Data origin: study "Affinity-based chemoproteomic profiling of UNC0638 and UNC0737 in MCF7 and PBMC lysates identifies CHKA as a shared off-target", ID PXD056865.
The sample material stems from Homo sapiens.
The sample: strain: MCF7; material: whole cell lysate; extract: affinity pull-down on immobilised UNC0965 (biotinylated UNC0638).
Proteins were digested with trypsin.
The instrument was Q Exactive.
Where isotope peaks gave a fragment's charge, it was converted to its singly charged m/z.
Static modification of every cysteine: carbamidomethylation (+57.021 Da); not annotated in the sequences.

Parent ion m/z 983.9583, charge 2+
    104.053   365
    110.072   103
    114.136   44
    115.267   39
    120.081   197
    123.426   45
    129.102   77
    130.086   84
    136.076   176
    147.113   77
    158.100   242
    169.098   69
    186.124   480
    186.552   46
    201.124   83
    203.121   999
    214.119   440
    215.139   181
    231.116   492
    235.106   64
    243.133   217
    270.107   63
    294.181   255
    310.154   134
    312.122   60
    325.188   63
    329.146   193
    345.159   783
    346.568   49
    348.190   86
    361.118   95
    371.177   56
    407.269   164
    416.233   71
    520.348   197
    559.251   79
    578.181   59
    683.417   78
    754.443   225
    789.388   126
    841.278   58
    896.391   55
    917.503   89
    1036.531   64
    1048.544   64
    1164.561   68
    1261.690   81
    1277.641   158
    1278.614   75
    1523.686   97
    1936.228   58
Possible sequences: {"MVNVDMNDMYAYLLFK": 0.99}
Elemental formula: C89H135N19O25S3 | Monoisotopic mass: 1965.9039 Da | Explained intensity: 73% | Bonds covered: 13 of 15 | Taxon: Homo sapiens | Order not shown by the fragments: M1-V2, N7-D8
Fragment annotation: 104.05: M immonium, 120.08: F immonium, 129.10: y(1)-H2O, 130.09: y(1)-NH3, 136.08: Y immonium, 147.11: y(1), 186.12: internal VN-CO, 203.12: a(2), 214.12: internal VN, 231.12: b(2), 235.11: internal YA, 294.18: y(2), 329.15: internal NVD, 345.16: b(3), 348.19: internal AYL, 361.12: internal DMN, 407.27: y(3), 520.35: y(4), 559.25: b(5), 683.42: y(5), 754.44: y(6), 917.50: y(7), 1048.54: y(8), 1277.64: y(10), 1523.69: y(12)